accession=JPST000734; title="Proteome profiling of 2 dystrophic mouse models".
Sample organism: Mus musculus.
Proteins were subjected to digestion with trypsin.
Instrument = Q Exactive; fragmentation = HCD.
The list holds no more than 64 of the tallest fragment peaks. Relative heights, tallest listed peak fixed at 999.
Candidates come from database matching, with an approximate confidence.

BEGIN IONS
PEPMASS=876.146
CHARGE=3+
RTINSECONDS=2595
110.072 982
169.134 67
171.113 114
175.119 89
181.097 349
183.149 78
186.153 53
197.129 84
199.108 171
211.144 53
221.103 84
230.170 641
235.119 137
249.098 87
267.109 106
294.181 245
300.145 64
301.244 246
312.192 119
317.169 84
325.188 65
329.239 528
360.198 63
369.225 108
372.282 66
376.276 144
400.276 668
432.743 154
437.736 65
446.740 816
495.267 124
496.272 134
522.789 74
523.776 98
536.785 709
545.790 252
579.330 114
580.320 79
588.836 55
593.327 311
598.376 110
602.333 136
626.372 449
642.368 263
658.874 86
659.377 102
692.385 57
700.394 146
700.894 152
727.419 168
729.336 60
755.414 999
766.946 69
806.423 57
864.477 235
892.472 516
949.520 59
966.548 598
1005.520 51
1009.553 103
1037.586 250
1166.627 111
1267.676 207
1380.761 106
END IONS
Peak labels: 110.07 (imm. H), 171.11 (int. PT-CO), 175.12 (y1), 181.10 (int. PT-H2O), 183.15 (int. PL-CO), 199.11 (int. PT), 211.14 (int. PL), 230.17 (cleaved tag), 235.12 (int. HP), 249.10 (int. EH-H2O), 267.11 (int. EH), 294.18 (int. PTL-H2O), 301.24 (a1), 312.19 (int. PTL), 325.19 (int. PLN), 329.24 (b1), 360.20 (y3), 372.28 (a2), 400.28 (b2), 437.74 (b6-H2O^2), 446.74 (b6^2), 495.27 (b7^2), 536.79 (b8-H2O^2), 545.79 (b8^2), 593.33 (b9-H2O^2), 598.38 (a4), 602.33 (b9^2), 626.37 (b4), 658.87 (b10^2), 659.38 (b10^2+i), 700.39 (b11-H2O^2), 700.89 (b11-H2O^2+i), 727.42 (a5), 755.41 (b5), 864.48 (a6), 892.47 (b6)
Likeliest peptide: [+229.1629]-VAPEEHPTLLTEAPLNPK[+100.0160]ANR (prob. 65%); none of these (prob. 35%)